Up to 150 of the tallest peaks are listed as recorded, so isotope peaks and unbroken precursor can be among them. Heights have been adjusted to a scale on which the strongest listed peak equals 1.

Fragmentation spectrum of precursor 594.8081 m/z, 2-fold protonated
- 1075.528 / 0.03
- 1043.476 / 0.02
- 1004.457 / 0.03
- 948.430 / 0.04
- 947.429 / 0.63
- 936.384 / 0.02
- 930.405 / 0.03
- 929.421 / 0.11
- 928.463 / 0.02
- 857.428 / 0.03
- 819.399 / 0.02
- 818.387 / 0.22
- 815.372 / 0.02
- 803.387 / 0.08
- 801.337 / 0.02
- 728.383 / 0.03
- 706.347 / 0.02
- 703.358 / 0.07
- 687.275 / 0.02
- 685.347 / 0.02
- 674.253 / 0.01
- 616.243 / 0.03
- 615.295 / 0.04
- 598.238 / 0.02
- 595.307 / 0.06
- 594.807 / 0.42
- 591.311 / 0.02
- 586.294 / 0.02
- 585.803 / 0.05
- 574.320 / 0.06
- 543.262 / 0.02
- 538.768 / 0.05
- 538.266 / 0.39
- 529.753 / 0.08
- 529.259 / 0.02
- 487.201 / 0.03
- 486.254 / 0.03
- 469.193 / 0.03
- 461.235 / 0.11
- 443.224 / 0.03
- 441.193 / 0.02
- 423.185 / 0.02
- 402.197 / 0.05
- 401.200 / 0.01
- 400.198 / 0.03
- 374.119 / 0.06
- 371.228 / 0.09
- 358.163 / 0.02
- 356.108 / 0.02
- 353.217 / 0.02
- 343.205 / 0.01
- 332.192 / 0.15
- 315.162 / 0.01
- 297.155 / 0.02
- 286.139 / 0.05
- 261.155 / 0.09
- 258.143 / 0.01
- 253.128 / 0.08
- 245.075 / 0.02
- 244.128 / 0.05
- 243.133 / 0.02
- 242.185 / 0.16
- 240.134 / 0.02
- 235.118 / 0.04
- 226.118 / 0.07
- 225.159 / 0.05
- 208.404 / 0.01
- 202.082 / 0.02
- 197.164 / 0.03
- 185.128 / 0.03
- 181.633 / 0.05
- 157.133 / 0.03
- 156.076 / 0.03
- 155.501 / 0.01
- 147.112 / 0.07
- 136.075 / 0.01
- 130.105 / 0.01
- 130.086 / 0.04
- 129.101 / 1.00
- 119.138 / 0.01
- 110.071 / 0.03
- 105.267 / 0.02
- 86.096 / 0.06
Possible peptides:
* LKEDEIEANK (confidence 0.99)
Share of listed intensity explained: 82% | Taxon: Arabidopsis thaliana | Measured neutral mass: 1187.602 Da
Ion assignments: 86.096 Imm-L/I, 129.101 y1-H2O, 130.086 y1-NH3, 130.105 y1-H2O M+1, 147.112 y1, 225.159 b2-NH3, 240.134 internal-KE-H2O, 242.185 b2, 243.133 internal-EI, 244.128 y2-NH3, 245.075 internal-ED, 258.143 internal-KE, 261.155 y2, 315.162 y3-NH3, 332.192 y3, 353.217 b3-H2O, 356.108 internal-EDE-H2O, 358.163 internal-DEI, 371.228 b3, 374.119 internal-EDE, 443.224 y4-H2O, 461.235 y4, 486.254 b4, 487.201 internal-EDEI, 529.259 y9-H2O^2, 529.753 y9-NH3^2, 538.266 y9^2, 538.768 y9^2 M+1, 574.320 y5, 585.803 prec-H2O^2, 586.294 prec-NH3^2, 594.807 prec^2, 595.307 prec^2 M+1, 615.295 b5, 685.347 y6-H2O, 703.358 y6, 728.383 b6, 818.387 y7, 857.428 b7, 928.463 b8, 929.421 y8-H2O, 930.405 y8-NH3, 947.429 y8, 948.430 y8 M+1, 1075.528 y9

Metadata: Source species: Arabidopsis thaliana. Digestion was done with trypsin. MS2 spectra: HCD, acquired on Orbitrap Fusion.